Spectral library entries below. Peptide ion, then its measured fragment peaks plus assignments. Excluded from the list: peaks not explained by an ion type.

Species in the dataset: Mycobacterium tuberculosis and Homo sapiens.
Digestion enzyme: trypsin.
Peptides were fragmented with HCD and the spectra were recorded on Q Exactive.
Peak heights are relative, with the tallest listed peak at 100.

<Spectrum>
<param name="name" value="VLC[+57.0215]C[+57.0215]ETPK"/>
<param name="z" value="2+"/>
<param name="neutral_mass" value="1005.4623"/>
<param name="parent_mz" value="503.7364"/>
<mz>101.107 102.055 129.102 130.086 133.043 147.112 171.112 185.164 199.107 213.085 213.159 226.154 227.138 231.097 244.165 246.125 262.084 274.120 290.079 293.073 321.067 327.201 345.212 373.117 373.188 388.656 389.148 391.127 397.660 434.152 450.110 454.204 456.244 474.254 551.157 563.192 616.271 634.283 776.301 777.285 794.313 889.386 907.397</mz>
<int>1 3 38 11 34 23 4 100 1 1 17 20 2 1 97 2 1 7 7 4 28 3 23 5 2 5 1 14 10 2 28 3 7 6 23 1 5 30 11 7 72 2 22</int>
<label>"K immonium" "E immonium" "y1-H2O" "y1-NH3" "C(cam) immonium" "y1" "int. TP-CO" "a2" "int. TP" "int. ET-H2O" "b2" "y2-H2O" "y2-NH3" "int. ET" "y2" "int. LC[+57.0215]-CO" "int. C[+57.0215]E-CO" "int. LC[+57.0215]" "int. C[+57.0215]E" "int. C[+57.0215]C[+57.0215]-CO" "int. C[+57.0215]C[+57.0215]" "y3-H2O" "y3" "int. C[+57.0215]ET-H2O" "b3" "y6-H2O^2" "y6-NH3^2" "int. C[+57.0215]ET" "y6^2" "int. LC[+57.0215]C[+57.0215]" "int. C[+57.0215]C[+57.0215]E" "y7^2" "y4-H2O" "y4" "int. C[+57.0215]C[+57.0215]ET" "int. LC[+57.0215]C[+57.0215]E" "y5-H2O" "y5" "y6-H2O" "y6-NH3" "y6" "y7-H2O" "y7"</label>
</Spectrum>
Estimated probability: 0.99